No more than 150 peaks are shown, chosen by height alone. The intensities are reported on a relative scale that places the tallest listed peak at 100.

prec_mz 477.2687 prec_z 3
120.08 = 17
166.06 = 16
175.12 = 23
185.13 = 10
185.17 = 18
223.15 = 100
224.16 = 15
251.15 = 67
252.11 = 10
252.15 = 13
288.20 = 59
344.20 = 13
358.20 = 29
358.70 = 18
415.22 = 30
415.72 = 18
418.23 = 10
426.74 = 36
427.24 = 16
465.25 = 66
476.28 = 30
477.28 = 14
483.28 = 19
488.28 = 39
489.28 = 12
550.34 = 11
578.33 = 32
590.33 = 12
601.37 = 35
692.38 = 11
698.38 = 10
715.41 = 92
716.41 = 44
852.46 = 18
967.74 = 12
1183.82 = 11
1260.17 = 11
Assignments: 223.15 = a2, 715.41 = y6, 251.15 = b2, 465.25 = b4, 288.20 = y2, 716.41 = y6 isotope, 488.28 = y4, 426.74 = y7 2+, 601.37 = y5, 578.33 = b5, 415.22 = b7 2+, 358.20 = b6 2+, 175.12 = y1, 483.28 = y8 2+, 852.46 = y7, 415.72 = b7 2+ isotope, 358.70 = b6 2+ isotope, 427.24 = y7 2+ isotope, 224.16 = a2 isotope, 252.15 = b2 isotope, 590.33 = y10 2+, 489.28 = y4 isotope, 698.38 = y6-NH3, 418.23 = y7-NH3 2+
Rank 1: HIVDIHNLAELR, probability 0.99
Elemental formula: C63H104N20O18
Theoretical neutral mass: 1428.7837 Da
Error: +0.4 ppm
Bond coverage: 8 of 11
Protein: Xanthine dehydrogenase FAD-binding subunit (xdhB, Q8X6C5)
Protein positions: 48-59
Taxon: Escherichia coli

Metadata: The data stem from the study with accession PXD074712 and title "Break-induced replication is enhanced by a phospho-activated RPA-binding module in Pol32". Species in the dataset: Escherichia coli and Saccharomyces cerevisiae. Recorded for this sample: material: recombinant Trx-Pol32 RBM (aa 248-264) fusion protein expressed in E. coli; treatment: in vitro kinase reaction with TAP-tagged Cdc7. Protein digestion was performed with trypsin. Instrument and fragmentation method: Orbitrap Exploris 480, HCD.